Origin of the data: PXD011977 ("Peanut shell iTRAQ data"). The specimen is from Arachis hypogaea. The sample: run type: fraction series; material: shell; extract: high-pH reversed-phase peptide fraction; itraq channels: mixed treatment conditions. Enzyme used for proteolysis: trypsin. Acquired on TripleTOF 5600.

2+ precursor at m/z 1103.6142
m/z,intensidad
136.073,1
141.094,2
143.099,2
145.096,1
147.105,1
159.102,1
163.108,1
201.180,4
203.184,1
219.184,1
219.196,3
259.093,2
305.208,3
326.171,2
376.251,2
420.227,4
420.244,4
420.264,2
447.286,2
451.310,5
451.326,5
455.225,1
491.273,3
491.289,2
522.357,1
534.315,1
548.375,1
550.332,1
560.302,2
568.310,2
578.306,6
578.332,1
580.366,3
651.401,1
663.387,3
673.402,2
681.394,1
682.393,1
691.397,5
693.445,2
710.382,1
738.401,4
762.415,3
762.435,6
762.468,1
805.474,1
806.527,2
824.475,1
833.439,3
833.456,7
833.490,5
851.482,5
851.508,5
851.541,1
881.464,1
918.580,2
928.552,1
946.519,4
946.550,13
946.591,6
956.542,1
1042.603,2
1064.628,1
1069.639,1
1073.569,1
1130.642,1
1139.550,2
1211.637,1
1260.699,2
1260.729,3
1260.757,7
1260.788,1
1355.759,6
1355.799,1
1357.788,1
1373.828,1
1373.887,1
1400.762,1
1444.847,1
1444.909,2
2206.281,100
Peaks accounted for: internal-PVE 326.171, b1 420.244, y1 451.326, b2 491.273, b3-H2O 560.302, b3 578.306, y2 580.366, b4 691.397, y3 693.445, b5 762.435, a6 805.474, y4 806.527, b6 833.456, b7-H2O 928.552, b7 946.550, y6 1064.628, y8 1260.729, y9-H2O 1355.799, y9 1373.828, b11 1400.762, y10 1444.847, precursor 2206.281
Suggested sequence: [+304.2054]-DASIAALPVEELIEK[+304.2054]
Estimated probability: 0.99
Modifications: an iTRAQ 8-plex tag on the N-terminus and an iTRAQ 8-plex tag on K15 | Elemental formula: C85[13C]14H168N22[15N]2O31 | Calculated mass: 2205.2718 Da | Precursor mass error: -26.2 ppm | Share of listed intensity explained: 57% | Bond coverage: 12 of 14 | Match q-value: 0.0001 | Neutral mass: 2205.214 Da | Order taken from the database: P8-V9